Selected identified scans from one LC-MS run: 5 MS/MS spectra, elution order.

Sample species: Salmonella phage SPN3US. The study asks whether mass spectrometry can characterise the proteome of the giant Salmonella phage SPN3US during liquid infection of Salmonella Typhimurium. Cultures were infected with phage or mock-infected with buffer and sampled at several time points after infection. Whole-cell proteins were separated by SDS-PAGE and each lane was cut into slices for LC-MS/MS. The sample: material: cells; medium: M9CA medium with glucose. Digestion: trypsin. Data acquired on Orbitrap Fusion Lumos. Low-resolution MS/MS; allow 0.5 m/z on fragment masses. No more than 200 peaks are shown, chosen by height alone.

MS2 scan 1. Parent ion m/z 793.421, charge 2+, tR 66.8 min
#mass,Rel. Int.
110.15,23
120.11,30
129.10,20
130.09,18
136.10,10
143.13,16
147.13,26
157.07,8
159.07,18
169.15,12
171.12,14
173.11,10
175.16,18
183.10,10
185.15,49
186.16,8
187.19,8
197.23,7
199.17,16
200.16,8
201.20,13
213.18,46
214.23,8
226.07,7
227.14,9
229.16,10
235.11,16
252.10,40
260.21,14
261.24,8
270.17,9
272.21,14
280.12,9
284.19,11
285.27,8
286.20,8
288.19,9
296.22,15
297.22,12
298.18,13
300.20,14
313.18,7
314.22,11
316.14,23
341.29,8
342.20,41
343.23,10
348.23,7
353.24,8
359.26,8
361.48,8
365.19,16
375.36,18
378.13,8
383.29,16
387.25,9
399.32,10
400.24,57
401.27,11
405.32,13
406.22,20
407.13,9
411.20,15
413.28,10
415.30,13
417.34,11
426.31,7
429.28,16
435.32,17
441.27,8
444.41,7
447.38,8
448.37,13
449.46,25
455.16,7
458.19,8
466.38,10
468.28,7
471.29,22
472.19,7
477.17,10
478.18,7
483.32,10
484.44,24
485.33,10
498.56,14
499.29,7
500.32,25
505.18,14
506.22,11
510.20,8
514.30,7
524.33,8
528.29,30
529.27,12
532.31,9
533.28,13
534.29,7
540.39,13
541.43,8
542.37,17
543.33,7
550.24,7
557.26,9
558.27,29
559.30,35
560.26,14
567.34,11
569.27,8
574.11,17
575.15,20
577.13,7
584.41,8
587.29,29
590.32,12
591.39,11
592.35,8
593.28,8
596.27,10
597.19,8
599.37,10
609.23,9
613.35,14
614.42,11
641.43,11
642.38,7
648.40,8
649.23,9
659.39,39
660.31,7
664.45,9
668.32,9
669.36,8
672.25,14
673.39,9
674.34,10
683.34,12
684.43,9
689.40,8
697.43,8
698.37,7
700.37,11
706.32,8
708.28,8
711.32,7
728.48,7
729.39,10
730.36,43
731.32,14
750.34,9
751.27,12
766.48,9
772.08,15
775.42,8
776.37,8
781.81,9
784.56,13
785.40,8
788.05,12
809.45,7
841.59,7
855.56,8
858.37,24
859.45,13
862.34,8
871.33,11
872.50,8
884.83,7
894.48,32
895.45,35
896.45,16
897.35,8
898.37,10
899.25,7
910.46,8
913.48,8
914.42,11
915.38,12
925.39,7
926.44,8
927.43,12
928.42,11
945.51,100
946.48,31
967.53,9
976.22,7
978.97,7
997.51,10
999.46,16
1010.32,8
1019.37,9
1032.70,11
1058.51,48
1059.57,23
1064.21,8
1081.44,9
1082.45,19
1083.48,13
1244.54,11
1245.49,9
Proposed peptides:
1. LVEWLSQATSAPQR - 0.99
Backbone bonds with an ion: 11 of 13
Matched peaks: y9 945.51, y3 400.24, a2 185.15, y10 1058.51, b2 213.18, y7 730.36, b3 342.20, y6 659.39, y9 13C 946.48, b4 528.29, y5 558.27, a4 500.32, y8 858.37, y10 13C 1059.57, y4 471.29, y1 175.16, W immonium 159.07, a5 613.35, y7 13C 731.32, y8 13C 859.45, p-18^2 784.56, b8 or y9-18 927.43, b4 13C 529.27, y3 13C 401.27, b5 641.43, y11 1244.54, a6 700.37, a3 314.22, y11 13C 1245.49, y1-18 157.07, b4-18 510.20, b8-17 910.46, y4 13C 472.19, b6 728.48, y6 13C 660.31

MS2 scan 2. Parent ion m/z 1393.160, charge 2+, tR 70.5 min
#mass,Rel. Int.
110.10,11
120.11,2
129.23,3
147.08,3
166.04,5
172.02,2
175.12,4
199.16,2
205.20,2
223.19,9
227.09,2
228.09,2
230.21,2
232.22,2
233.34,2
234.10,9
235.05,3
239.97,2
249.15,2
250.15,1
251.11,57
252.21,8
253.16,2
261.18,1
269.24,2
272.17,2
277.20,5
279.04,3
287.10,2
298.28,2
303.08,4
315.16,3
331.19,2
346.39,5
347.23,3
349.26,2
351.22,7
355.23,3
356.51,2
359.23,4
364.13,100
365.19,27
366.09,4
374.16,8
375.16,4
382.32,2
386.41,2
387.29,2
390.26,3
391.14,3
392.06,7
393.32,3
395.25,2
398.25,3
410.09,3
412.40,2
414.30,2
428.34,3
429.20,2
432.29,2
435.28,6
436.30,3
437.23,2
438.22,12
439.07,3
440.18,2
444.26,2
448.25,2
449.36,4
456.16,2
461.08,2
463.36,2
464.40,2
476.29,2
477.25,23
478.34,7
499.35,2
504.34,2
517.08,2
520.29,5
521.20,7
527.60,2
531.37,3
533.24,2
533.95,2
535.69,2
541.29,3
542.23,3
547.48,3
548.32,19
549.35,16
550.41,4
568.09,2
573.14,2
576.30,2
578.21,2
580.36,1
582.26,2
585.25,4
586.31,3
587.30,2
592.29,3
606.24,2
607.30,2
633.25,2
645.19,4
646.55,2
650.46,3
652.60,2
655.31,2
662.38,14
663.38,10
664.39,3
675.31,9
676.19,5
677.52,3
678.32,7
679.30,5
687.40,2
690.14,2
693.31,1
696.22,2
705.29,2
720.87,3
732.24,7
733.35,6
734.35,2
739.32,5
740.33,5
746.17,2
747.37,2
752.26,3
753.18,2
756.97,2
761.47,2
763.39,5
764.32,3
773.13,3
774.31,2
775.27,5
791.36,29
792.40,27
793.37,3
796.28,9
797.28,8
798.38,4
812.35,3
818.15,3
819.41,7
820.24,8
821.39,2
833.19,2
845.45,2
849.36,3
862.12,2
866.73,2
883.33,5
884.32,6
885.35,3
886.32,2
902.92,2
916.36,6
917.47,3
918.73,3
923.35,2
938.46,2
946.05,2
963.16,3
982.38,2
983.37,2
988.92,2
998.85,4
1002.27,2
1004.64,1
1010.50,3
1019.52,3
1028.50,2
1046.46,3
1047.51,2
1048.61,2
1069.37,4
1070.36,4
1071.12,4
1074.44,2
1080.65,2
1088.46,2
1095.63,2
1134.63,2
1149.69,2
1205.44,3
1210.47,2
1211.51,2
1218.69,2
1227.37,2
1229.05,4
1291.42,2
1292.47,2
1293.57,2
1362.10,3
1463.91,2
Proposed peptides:
1. LHLIANEPGTYDGISASYSGPGFSGM[Oxidation]K - 0.99
Backbone bonds with an ion: 13 of 26
Matched peaks: b3 364.13, b2 251.11, b7 791.36, b3 13C 365.19, b4 477.25, b5 548.32, b6 662.38, y4 438.22, H immonium 110.10, b2-17 234.10, a2 223.19, y8 796.28, b4 13C 478.34, y3 351.22, a7 763.39, y7 739.32, a5 520.29, y9 883.33, a4 449.36, y5 585.25, y4 13C 439.07, y1 147.08, F immonium 120.11

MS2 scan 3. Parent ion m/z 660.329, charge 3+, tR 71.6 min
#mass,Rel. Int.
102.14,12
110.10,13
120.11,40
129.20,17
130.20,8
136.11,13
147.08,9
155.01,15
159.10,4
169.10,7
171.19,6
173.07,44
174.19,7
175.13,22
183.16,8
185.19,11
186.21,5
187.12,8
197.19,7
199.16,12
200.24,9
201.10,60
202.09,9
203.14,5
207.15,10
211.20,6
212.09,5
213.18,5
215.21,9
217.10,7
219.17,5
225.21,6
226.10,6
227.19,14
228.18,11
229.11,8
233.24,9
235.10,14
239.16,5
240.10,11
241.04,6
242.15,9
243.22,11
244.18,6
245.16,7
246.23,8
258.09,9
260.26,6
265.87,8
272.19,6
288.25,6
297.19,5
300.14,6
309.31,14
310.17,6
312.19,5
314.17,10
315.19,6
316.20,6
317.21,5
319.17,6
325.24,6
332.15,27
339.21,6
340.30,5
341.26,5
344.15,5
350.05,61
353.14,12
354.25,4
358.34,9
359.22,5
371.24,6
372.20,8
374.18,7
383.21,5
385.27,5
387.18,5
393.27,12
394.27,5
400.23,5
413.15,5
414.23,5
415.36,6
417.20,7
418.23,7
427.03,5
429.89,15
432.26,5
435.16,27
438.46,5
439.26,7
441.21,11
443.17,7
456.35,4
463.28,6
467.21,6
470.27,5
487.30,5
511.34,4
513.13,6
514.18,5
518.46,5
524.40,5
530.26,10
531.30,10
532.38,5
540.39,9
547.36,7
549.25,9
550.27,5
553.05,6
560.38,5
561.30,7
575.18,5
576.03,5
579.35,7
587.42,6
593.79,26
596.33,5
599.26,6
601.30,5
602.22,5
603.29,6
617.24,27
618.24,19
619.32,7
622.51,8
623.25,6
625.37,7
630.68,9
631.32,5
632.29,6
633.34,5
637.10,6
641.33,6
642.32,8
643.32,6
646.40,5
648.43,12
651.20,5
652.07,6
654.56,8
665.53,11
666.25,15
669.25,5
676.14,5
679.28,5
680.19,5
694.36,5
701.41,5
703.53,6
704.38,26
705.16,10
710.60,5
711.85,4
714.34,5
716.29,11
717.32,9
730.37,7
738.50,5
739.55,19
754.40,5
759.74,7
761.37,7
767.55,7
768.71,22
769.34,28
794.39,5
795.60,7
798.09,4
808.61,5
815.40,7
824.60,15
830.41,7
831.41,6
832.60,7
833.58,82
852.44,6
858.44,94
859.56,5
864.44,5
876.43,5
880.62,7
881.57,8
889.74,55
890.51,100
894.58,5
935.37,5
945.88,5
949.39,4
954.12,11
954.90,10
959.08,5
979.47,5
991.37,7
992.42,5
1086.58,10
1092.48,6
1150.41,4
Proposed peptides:
1. AELEEYREELVSHFAR selected as M+1 - 0.90
Backbone bonds with an ion: 11 of 15
Matched peaks: b2 201.10, y14^2 889.74, a2 173.07, F immonium 120.11, y5 617.24, y1 175.13, y12^2 768.71, y5^2 309.31, Y immonium 136.11, H immonium 110.10, y3 393.27, y6 716.29, y15^2 954.12, b3 314.17, y4 530.26, y10^2 622.51, y4^2 265.87, y2 246.23, b4 443.17

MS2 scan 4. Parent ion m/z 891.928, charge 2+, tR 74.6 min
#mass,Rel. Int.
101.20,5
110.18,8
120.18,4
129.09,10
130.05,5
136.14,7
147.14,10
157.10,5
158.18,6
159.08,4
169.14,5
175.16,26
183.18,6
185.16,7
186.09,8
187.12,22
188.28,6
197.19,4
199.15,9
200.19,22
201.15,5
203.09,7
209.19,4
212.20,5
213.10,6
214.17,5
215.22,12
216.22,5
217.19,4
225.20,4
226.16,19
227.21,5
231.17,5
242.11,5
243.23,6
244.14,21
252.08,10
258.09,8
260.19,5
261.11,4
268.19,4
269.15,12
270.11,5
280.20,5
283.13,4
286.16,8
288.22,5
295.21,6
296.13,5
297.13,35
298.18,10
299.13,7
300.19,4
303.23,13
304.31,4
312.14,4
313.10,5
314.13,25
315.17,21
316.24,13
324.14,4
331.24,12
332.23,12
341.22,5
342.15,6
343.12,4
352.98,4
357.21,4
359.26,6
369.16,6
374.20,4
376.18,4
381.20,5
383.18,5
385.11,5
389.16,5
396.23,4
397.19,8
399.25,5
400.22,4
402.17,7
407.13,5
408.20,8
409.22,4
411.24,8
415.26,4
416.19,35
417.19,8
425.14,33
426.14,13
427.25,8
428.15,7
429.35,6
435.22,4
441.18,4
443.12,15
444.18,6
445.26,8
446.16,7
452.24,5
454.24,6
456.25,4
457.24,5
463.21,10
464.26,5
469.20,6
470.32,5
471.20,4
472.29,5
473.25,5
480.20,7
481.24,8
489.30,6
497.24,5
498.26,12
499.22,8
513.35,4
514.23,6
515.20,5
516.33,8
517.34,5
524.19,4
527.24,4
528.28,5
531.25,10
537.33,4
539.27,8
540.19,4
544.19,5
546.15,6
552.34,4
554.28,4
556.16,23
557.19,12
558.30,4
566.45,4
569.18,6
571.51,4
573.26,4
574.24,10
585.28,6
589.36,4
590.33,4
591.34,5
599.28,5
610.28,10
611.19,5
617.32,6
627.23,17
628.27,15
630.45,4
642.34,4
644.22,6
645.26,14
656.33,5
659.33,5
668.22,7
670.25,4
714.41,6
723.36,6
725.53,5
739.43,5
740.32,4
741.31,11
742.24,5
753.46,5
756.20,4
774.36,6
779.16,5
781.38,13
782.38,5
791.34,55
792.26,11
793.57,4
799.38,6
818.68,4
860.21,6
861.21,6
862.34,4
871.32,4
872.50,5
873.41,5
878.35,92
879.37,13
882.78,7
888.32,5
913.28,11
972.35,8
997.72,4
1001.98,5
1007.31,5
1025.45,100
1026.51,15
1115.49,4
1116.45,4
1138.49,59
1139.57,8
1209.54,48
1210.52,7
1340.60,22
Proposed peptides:
1. ENAQMALFSPYDIQR - 0.99
Backbone bonds with an ion: 11 of 14
Matched peaks: y8 1025.45, y7 878.35, y9 1138.49, y6 791.34, y10 1209.54, y3 416.19, b3-18 297.13, b4-18 425.14, y1 175.16, b5-18 556.16, y11 1340.60, b2 244.14, b2-18 226.16, b6-18 627.23, b4 443.12, y8 13C 1026.51, b6 645.26, y7 13C 879.37, y2 303.23, y6 13C 792.26, b7-17 741.31, b5 574.24, y4 531.25, y2-17 286.16, y9 13C 1139.57, y3 13C 417.19, y10 13C 1210.52, a5 546.15, y6-17 774.36, b4 13C 444.18, y4-17 514.23, b8-17 888.32, b7-17 13C 742.24

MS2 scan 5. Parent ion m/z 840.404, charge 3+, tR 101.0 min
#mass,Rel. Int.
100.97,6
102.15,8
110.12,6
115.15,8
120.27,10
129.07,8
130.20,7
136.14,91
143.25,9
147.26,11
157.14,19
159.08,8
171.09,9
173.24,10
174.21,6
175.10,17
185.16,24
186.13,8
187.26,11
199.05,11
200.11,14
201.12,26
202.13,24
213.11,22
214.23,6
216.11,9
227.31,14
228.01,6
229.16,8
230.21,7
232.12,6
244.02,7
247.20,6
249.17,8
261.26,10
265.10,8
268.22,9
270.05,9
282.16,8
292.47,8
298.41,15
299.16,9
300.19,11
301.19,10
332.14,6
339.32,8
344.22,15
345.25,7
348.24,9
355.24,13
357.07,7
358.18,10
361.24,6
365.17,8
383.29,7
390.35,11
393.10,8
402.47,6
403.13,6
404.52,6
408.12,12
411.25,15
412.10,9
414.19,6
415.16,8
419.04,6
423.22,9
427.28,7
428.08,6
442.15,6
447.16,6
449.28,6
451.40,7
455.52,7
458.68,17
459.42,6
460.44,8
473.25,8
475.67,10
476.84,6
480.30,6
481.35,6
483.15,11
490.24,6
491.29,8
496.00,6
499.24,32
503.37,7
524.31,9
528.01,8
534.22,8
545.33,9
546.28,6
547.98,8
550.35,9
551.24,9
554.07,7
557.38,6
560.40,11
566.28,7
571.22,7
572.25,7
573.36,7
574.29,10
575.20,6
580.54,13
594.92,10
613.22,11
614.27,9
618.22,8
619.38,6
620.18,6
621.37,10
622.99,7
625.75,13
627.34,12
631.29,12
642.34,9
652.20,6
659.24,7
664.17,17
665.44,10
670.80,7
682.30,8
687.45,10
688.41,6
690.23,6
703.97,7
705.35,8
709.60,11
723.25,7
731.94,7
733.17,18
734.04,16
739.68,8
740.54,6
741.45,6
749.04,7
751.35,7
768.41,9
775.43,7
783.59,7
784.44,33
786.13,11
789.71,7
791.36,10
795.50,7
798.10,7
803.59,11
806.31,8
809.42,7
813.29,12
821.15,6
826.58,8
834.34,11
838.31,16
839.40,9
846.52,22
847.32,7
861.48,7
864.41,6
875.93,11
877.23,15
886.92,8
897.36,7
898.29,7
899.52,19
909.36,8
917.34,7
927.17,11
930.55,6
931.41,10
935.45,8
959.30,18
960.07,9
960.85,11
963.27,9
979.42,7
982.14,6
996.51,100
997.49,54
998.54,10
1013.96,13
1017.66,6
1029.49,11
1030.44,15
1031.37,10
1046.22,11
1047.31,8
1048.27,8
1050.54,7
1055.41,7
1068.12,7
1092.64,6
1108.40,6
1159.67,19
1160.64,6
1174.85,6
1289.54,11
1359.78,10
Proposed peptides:
1. SNPEYIDDLIAEYPDYAVYIR - 0.99
Backbone bonds with an ion: 7 of 20
Matched peaks: y8 996.51, Y immonium 136.14, y8 13C 997.49, y6 784.44, y8^2 499.24, y1-18 157.14, y9 or y19^2 1159.67, y7 899.52, y1 175.10, b9-17 1030.44, b9-18 1029.49, y5 621.37, a7 791.36, b9-17 13C 1031.37, y11 1359.78, y4 550.35, b3-17 282.16, b8-17 917.34